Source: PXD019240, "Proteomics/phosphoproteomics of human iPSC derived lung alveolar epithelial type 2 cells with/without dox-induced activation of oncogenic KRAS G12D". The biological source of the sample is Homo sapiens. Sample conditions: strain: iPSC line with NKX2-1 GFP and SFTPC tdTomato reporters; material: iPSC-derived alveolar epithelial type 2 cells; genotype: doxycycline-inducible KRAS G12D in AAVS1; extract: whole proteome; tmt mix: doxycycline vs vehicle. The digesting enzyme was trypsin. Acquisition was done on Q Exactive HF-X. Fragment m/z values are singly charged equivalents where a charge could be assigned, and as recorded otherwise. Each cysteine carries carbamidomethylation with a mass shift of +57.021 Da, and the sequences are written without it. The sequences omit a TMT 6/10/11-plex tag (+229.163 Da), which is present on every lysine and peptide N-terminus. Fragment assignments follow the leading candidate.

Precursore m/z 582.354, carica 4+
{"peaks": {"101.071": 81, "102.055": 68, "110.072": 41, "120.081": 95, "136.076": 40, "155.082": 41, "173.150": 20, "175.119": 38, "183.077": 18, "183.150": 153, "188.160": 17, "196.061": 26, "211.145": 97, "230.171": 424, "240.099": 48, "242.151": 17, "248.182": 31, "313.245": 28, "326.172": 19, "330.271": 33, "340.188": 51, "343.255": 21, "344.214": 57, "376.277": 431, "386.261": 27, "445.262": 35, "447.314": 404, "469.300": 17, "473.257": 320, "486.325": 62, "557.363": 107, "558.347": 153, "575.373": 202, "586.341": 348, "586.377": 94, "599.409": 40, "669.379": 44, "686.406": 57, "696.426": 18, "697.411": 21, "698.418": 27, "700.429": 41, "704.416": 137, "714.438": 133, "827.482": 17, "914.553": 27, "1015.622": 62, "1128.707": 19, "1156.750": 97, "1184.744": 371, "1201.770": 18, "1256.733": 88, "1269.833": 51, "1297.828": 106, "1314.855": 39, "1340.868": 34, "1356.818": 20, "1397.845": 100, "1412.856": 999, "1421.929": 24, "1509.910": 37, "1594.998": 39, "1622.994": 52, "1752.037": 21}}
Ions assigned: 376.277 (y1+); 447.314 (y2+); 575.373 (y3+); 704.416 (y4+); 914.553 (y6+); 344.214 (b1+); 473.257 (b2+); 586.341 (b3+); 827.482 (b5+); 1184.744 (b6+); 1297.828 (b7+); 1412.856 (b8+); 1509.910 (b9+); 1622.994 (b10+); 1752.037 (b11+); 557.363 (y3-H2O+); 686.406 (y4-H2O+); 698.418 (b8-NH3++); 445.262 (a2+); 558.347 (a3+); 1156.750 (a6+); 1269.833 (a7+); 1594.998 (a10+); 183.150 (internal PL-CO); 211.145 (internal PL); 242.151 (internal LQ); 326.172 (internal LDP); 340.188 (internal PLE); 486.325 (internal QK); 586.377 (internal KLD); 599.409 (internal LQK); 714.438 (internal QKLD); 101.071 (Q immonium); 102.055 (E immonium); 230.171 (tag ion)
Leading candidate: NELLQKLDPLEQAK - high, 99%
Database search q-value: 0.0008
Measured neutral mass: 2325.387 Da